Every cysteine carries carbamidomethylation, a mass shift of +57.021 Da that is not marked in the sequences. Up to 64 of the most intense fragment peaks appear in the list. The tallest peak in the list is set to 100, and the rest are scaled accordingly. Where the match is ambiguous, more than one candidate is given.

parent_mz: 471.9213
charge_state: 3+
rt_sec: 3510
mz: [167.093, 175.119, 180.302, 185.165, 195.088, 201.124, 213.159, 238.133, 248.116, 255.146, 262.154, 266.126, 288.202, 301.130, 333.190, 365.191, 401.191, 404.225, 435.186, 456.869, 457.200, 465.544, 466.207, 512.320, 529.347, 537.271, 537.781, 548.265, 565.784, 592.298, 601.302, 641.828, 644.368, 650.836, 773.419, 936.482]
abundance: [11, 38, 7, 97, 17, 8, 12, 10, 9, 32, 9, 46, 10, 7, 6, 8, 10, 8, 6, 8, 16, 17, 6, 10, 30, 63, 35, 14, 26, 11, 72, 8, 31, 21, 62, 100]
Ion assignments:
167.093 int(GH-CO)
175.119 y1
185.165 a2
195.088 int(GH)
213.159 b2
266.126 int(AGH)
288.202 y2
301.130 int(HY)
365.191 int(VAGH)
512.320 y4-NH3
529.347 y4
537.271 y8^2
565.784 y9^2
592.298 y10-H2O^2
601.302 y10^2
641.828 y11-H2O^2
644.368 y5
650.836 y11^2
773.419 y6
936.482 y7
Putative IDs: {"LVAGHYEDQILR": "confident, 99%"}
Mods: none
Formula: C63H100N18O19
Error: +0.6 ppm
Share of listed intensity explained: 77%
Cleavages seen: 10 of 11
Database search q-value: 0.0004
Residues the ladder does not order: Q9-I10

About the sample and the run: Organisms in this study: Ramazzottius varieornatus and Hypsibius exemplaris. The sample: material: storage cells; treatment: starved 48 h. Digestion: trypsin. Fragment spectra were generated by HCD and measured on Orbitrap Exploris 480.